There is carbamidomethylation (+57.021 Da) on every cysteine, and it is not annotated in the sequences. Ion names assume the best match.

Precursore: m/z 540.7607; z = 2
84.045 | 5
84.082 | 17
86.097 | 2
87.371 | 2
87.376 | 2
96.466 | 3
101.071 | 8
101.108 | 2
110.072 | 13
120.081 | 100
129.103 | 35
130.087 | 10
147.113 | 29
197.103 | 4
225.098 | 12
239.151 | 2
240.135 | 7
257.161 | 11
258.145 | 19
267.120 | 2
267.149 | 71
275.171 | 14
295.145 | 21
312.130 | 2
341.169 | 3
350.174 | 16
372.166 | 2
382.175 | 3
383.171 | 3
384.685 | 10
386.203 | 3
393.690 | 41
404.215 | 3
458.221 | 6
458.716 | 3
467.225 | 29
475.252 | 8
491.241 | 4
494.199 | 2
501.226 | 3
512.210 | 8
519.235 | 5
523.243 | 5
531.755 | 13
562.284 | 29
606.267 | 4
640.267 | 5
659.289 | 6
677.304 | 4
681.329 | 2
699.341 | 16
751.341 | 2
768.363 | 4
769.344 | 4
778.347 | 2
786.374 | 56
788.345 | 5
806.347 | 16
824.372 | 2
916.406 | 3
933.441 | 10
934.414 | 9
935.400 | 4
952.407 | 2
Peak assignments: y1 +K = 147.113, y2 +Q = 275.171, y3 +E = 404.215, y4 +A = 475.252, y5 +S = 562.284, y6 +H = 699.341, y6 2+ = 350.174, y7 +S = 786.374, y7 2+ = 393.690, y8 +F = 933.441, y8 2+ = 467.225, b2 +FF = 295.145, b3 +S = 382.175, b4 +H = 519.235, b5 +S = 606.267, b6 +A = 677.304, b7 +E = 806.347, b8 +Q = 934.414, y1-H2O = 129.103, y1-NH3 = 130.087, y2-H2O = 257.161, y2-NH3 = 258.145, y3-H2O = 386.203, y4-NH3 = 458.221, y6-H2O = 681.329, y6-H2O 2+ = 341.169, y7-H2O = 768.363, y7-NH3 = 769.344, y7-H2O 2+ = 384.685, y8-NH3 2+ = 458.716, b4-H2O = 501.226, b6-H2O = 659.289, a2 = 267.149, a4 = 491.241, a7 = 778.347, parent-H2O 2+ = 531.755, int(SH-CO) = 197.103, int(SH) = 225.098, int(SHS) = 312.130, int(FSH) = 372.166, int(SHSA) = 383.171, imm. E-H2O = 84.045, imm. K-NH3 = 84.082, imm. Q = 101.071, imm. K = 101.108, imm. H = 110.072, imm. F = 120.081
ID: FFSHSAEQK
Estimated confidence: almost certain
Alternative assignments: none in contention
Mods: none; Molecular formula: C49H69N13O15; Error: +3.0 ppm; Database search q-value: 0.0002

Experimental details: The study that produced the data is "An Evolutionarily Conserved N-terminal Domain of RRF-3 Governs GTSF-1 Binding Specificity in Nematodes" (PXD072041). Species in the dataset: Caenorhabditis briggsae and Pristionchus pacificus. Gravid adult lysate immunoprecipitation; short SDS-PAGE run, in-gel trypsin digestion, StageTip desalting; nano-LC C18 94 min gradient on Q Exactive Plus, top 10 data-dependent acquisition, label-free quantification with MaxQuant. Recorded for this sample: material: whole animals (gravid adults); genotype: wild type; treatment: IgG control (rabbit IgG); time: adult; extract: immunoprecipitation. Proteins were subjected to digestion with trypsin. Setup: Q Exactive Plus, HCD.